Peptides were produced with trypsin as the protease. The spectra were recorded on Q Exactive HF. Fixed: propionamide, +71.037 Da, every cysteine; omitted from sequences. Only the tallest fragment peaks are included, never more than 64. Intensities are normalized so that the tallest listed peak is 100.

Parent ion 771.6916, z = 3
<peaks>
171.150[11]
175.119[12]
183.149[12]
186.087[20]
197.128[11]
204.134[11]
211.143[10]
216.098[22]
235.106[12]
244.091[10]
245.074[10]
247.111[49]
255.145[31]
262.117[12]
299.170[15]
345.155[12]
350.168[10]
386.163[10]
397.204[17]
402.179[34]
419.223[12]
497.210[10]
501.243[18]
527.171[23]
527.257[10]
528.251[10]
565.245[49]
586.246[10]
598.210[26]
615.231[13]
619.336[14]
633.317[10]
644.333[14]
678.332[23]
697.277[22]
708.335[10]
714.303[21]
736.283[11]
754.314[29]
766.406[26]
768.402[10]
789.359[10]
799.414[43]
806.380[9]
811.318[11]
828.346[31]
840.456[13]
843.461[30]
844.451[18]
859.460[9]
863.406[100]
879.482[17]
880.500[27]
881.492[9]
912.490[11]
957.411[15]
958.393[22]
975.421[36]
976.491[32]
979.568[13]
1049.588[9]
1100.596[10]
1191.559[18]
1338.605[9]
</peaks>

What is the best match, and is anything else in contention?
QDGNEAVGGFFSQIGQLYM[Oxidation]VH
Match confidence: confident, 99%

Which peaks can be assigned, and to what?
186.087 [int(GQ)], 216.098 [a(2)], 235.106 [int(FS)], 244.091 [b(2)], 247.111 [int(M[Oxidation]V)], 255.145 [y(2)], 262.117 [int(GGF)], 299.170 [int(QIG)], 402.179 [y(3)], 501.243 [y(4)-CH4SO], 527.171 [b(5)-NH3], 565.245 [y(4)], 598.210 [b(6)-NH3], 615.231 [b(6)], 678.332 [y(5)], 697.277 [b(7)-NH3], 714.303 [b(7)], 754.314 [b(8)-NH3], 789.359 [y(6)-NH3], 806.380 [y(6)], 811.318 [b(9)-NH3], 828.346 [b(9)], 863.406 [y(7)], 912.490 [y(8)-CH4SO], 957.411 [b(10)-H2O], 958.393 [b(10)-NH3], 975.421 [b(10)], 976.491 [y(8)], 1191.559 [y(10)]

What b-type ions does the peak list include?
b2, b6, b7, b9 and b10.

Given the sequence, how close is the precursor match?
Compared with the calculated m/z (771.6917), the error amounts to -0.1 ppm.

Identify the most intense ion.
m/z 863.406 is assigned as y(7), that is, the last 7 residues (GQLYMVH), charge 1+.

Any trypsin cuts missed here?
Count: 0.